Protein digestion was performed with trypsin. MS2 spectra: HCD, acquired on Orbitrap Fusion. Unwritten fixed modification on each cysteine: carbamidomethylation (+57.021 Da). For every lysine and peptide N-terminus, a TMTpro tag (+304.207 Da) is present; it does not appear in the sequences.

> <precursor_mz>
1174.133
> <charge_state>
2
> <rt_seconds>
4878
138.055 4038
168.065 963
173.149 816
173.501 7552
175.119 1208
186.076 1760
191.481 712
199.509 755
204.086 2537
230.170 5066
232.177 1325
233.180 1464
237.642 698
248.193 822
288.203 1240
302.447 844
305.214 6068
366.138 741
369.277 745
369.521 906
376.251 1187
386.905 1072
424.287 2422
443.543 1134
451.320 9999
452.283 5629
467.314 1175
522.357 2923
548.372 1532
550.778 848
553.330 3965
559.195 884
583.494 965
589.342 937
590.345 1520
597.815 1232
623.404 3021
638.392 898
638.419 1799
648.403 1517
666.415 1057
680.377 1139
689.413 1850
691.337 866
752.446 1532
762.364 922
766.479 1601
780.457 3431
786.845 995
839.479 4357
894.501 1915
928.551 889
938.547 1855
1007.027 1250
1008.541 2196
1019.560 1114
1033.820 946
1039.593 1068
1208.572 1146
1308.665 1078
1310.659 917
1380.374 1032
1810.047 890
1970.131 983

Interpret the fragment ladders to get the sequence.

The neutral mass calculated from the precursor m/z 1174.133 and charge 2+ is 2346.251 Da.

y ladder, read from the C-terminal end, beginning with water plus a proton (19.018):
y1 451.320: +432.302 = K(+304.21)
y2 522.357: +71.037 = A
y3 623.404: +101.047 = T
y4 752.446: +129.042 = E
y5 839.479: +87.033 = S
y6 938.547: +99.068 = V
y7 1039.593: +101.046 = T
Going from the last y ion to the whole peptide (MH+): 1307.67 = a gap, left open

b ladder from the N-terminus, baseline proton = 1.007:
b1 452.283: +451.276 = F with the terminal +304.21
b2 553.330: +101.047 = T
b3 666.415: +113.085 = L/I
b4 780.457: +114.042 = N
b? 894.501: +114.044 = possibly N, or G + G
b? 1008.541: +114.040 = N
b? 1308.665: +300.124 = a gap that may be H + Y, or N + W (this step gives no order)

Partial sequence: FTLN(114.044 Da)N(300.124 Da)TVSETAK. L stands for leucine or isoleucine, which have the same mass.

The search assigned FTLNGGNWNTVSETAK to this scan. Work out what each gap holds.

114.044 Da is GG, whose residues add up to 114.043.
300.124 Da is WN, whose residues add up to 300.122.
Peptide mass: 2346.247 Da (calculated).

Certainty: confident, 99%
Annotated peaks:
451.320	y1
305.214	tag ion
452.283	b1
839.479	y5
553.330	b2
780.457	b4
623.404	y3
522.357	y2
424.287	a1
1008.541	b7
894.501	b6
938.547	y6
638.419	a3
752.446	y4
648.403	b3-H2O
1308.665	b9
1039.593	y7
666.415	b3